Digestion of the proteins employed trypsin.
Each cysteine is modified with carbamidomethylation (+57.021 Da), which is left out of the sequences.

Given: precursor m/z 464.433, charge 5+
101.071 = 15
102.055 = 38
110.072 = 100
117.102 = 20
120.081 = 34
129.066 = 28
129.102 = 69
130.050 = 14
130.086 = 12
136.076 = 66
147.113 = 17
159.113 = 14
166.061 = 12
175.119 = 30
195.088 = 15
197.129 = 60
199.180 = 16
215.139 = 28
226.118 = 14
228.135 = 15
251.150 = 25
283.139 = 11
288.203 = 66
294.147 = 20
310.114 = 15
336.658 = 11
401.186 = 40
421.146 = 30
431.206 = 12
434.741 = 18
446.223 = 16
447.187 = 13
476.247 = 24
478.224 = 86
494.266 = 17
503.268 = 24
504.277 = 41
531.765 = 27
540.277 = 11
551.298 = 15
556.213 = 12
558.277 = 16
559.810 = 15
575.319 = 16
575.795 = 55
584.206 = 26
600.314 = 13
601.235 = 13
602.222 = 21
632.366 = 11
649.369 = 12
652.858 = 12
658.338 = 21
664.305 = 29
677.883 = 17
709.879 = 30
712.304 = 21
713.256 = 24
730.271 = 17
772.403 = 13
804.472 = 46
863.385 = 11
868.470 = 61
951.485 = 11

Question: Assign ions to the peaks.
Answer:
y1 +K	147.113
y2 +M[Oxidation]	294.147
y3 +H	431.206
y5 +NL	658.338
y7 +PL	868.470
y7^2	434.741
y8^2 +H	503.268
y9^2 +I	559.810
y11^2 +SV	652.858
y13^2 +GG	709.879
y15^3 +EA	540.277
b2 +VQ	228.135
y1-18	129.102
y1-17	130.086
y7-64	804.472
y9-17^2	551.298
y13-64^2	677.883
internal-GHD	310.114
immonium Q	101.071
immonium E	102.055
immonium H	110.072
immonium Y	136.076

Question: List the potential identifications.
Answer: VQGHDYEAGGSVIHPLNLHM[Oxidation]K
Conf.: confident, 99%